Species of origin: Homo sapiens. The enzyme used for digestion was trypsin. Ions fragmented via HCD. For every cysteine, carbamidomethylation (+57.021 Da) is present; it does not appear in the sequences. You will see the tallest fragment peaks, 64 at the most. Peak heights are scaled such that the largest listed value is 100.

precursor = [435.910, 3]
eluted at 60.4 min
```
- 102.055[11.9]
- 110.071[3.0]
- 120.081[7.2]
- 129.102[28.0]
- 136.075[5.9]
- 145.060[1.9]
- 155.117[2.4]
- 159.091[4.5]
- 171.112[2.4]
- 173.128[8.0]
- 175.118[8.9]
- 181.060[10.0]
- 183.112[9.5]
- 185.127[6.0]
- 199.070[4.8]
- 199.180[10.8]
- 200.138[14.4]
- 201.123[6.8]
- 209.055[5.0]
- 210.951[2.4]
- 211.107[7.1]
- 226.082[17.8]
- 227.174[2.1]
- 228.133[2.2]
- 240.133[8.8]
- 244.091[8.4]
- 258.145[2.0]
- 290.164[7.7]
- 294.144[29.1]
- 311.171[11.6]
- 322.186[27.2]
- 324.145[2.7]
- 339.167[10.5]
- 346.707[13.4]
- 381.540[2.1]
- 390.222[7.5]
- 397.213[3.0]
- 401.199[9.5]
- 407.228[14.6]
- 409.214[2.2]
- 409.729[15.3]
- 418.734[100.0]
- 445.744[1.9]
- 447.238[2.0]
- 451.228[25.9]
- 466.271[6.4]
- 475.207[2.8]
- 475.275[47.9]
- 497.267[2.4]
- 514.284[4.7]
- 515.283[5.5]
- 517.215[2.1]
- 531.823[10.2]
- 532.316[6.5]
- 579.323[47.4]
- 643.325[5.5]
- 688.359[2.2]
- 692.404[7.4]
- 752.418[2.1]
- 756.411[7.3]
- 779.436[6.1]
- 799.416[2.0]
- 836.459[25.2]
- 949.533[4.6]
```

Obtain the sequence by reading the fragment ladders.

In neutral form, the 3+ precursor at m/z 435.910 has a mass of 1304.708 Da.

y ladder as read from the C-terminus, with water plus a proton (19.018) as the base:
y1 175.118: +156.100 = R
y2 322.186: +147.068 = F
y3 451.228: +129.042 = E
y4 579.323: +128.095 = K
y5 692.404: +113.081 = L/I
y6 779.436: +87.032 = S
y7 836.459: +57.023 = G
y8 949.533: +113.074 = L/I
The last y ion falls 356.18 short of MH+, which corresponds to an unresolved gap

Putting the steps together: <gap 356.18>LGSLKEFR. This is not a full sequence. Mass does not tell L from I, so L stands for either.

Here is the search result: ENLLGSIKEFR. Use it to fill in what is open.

356.18 Da is ENL, whose residues add up to 356.170.
Calculated mass 1304.709 Da; observed 1304.708 Da.

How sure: confident, 99%
Peak identities: 102.055: a1+, 120.081: imm(F), 145.060: int GS, 171.112: int LG, 173.128: int SI-CO, 175.118: y1+, 183.112: int SI-H2O, 199.180: int LL-CO, 200.138: int NL-CO, 201.123: int SI, 226.082: b2-H2O+, 227.174: int LL, 228.133: int NL, 240.133: int KE-H2O, 244.091: b2+, 258.145: int KE, 290.164: y4++, 322.186: y2+, 339.167: b3-H2O+, 346.707: y5++, 390.222: y6++, 409.729: y7-H2O++, 418.734: y7++, 451.228: y3+, 466.271: y8-H2O++, 475.275: y8++, 531.823: y9++, 579.323: y4+, 692.404: y5+, 779.436: y6+, 836.459: y7+, 949.533: y8+